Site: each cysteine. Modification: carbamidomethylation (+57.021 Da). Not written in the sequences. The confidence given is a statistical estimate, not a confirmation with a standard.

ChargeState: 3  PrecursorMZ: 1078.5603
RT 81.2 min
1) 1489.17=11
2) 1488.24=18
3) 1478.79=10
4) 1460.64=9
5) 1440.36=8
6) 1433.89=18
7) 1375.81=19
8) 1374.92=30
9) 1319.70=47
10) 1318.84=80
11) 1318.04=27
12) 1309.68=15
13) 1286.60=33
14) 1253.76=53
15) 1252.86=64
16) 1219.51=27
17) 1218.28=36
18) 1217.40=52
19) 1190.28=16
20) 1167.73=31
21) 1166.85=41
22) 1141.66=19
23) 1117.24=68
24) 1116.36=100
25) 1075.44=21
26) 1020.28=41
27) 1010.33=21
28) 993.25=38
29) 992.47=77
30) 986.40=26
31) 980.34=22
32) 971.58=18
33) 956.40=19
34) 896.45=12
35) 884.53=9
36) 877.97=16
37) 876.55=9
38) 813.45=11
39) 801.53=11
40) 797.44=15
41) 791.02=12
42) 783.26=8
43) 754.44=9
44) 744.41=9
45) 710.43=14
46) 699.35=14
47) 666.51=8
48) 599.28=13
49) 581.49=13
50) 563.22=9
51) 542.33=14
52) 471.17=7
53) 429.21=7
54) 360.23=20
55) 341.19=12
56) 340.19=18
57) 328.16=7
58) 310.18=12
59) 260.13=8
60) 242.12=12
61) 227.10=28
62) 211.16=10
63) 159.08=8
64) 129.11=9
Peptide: ASTPEIMATTPDGTVSYDNKAIGTPSVGVLLK (0.90)
PTMs: none; Formula: C141H233N35O49S; Calculated mass: 3232.6537 Da; Precursor mass error: +1.7 ppm; Matched intensity: 36%; Backbone bonds with an ion: 10 of 31; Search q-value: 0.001; Source protein: Protein furry homolog (Fry, E9Q8I9); Protein positions: 938-969; Species: Mus musculus; Residues the ladder does not order: A1-S2, P4-E5, P11-D12, G13-A21, I22-K32
Ions assigned:
1) 1489.17=11 <unassigned>
2) 1488.24=18 <y29^2 or b30^2>
3) 1478.79=10 <b30-H2O^2 or y29-H2O^2>
4) 1460.64=9 <unassigned>
5) 1440.36=8 <unassigned>
6) 1433.89=18 <unassigned>
7) 1375.81=19 <unassigned>
8) 1374.92=30 <y27^2>
9) 1319.70=47 <unassigned>
10) 1318.84=80 <unassigned>
11) 1318.04=27 <y26^2>
12) 1309.68=15 <unassigned>
13) 1286.60=33 <unassigned>
14) 1253.76=53 <unassigned>
15) 1252.86=64 <y25^2>
16) 1219.51=27 <unassigned>
17) 1218.28=36 <unassigned>
18) 1217.40=52 <y24^2>
19) 1190.28=16 <unassigned>
20) 1167.73=31 <unassigned>
21) 1166.85=41 <y23^2>
22) 1141.66=19 <unassigned>
23) 1117.24=68 <unassigned>
24) 1116.36=100 <y22^2>
25) 1075.44=21 <unassigned>
26) 1020.28=41 <unassigned>
27) 1010.33=21 <y20^2>
28) 993.25=38 <unassigned>
29) 992.47=77 <y29^3>
30) 986.40=26 <unassigned>
31) 980.34=22 <unassigned>
32) 971.58=18 <unassigned>
33) 956.40=19 <unassigned>
34) 896.45=12 <unassigned>
35) 884.53=9 <b9-H2O>
36) 877.97=16 <unassigned>
37) 876.55=9 <unassigned>
38) 813.45=11 <unassigned>
39) 801.53=11 <b8>
40) 797.44=15 <unassigned>
41) 791.02=12 <unassigned>
42) 783.26=8 <b8-H2O>
43) 754.44=9 <unassigned>
44) 744.41=9 <y22^3>
45) 710.43=14 <unassigned>
46) 699.35=14 <unassigned>
47) 666.51=8 <unassigned>
48) 599.28=13 <b6>
49) 581.49=13 <unassigned>
50) 563.22=9 <unassigned>
51) 542.33=14 <y11^2>
52) 471.17=7 <unassigned>
53) 429.21=7 <unassigned>
54) 360.23=20 <unassigned>
55) 341.19=12 <unassigned>
56) 340.19=18 <unassigned>
57) 328.16=7 <unassigned>
58) 310.18=12 <unassigned>
59) 260.13=8 <unassigned>
60) 242.12=12 <b3-H2O or y2-H2O>
61) 227.10=28 <unassigned>
62) 211.16=10 <unassigned>
63) 159.08=8 <b2>
64) 129.11=9 <y1-H2O>

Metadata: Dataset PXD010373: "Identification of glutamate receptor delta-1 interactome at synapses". Organism(s): Mus musculus. Conditions of this sample: strain: Swiss; material: brain synaptic membrane fraction; time: postnatal day 15; extract: immunoprecipitation, on-bead tryptic digest. The protease here was trypsin. Precursors were fragmented using HCD; instrument: Orbitrap Fusion Lumos. Fragment tolerance: 0.5 m/z.